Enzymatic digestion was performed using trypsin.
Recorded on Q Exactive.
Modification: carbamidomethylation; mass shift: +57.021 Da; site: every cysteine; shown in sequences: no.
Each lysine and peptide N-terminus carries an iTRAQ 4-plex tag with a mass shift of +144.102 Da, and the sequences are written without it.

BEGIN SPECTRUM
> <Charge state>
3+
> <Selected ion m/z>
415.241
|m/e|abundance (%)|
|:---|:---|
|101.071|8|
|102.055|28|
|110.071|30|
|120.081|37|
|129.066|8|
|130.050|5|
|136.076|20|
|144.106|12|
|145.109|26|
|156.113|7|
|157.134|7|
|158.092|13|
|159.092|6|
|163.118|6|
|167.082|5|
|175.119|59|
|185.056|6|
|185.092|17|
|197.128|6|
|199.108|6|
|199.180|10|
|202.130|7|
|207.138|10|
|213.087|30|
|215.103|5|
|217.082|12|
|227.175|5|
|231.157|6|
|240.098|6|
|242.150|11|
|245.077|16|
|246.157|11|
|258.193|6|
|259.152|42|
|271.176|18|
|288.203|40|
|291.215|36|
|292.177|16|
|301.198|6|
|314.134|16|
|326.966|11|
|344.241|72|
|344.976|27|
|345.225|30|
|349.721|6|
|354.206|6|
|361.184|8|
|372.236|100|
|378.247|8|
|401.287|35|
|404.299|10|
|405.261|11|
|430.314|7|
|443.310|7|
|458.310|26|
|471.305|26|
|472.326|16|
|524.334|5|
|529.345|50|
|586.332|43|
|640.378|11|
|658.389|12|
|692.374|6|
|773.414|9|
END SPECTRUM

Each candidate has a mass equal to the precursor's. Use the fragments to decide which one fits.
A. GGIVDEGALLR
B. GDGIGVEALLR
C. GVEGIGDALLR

GGIVDEGALLR, listed as A.

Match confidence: 99%
Peak annotations: {"101.071": "int GA-CO", "102.055": "imm E", "129.066": "int GA", "145.109": "intact tag", "158.092": "y1-NH3", "175.119": "y1", "199.180": "int LL-CO", "202.130": "b1", "215.103": "int VD", "217.082": "int DE-CO", "227.175": "int LL", "231.157": "a2", "242.150": "int GAL", "245.077": "int DE", "259.152": "b2", "271.176": "y2-NH3", "288.203": "y2", "344.241": "a3", "372.236": "b3", "401.287": "y3", "443.310": "a4", "471.305": "b4", "472.326": "y4", "529.345": "y5", "586.332": "b5", "640.378": "y6-H2O", "658.389": "y6", "773.414": "y7"}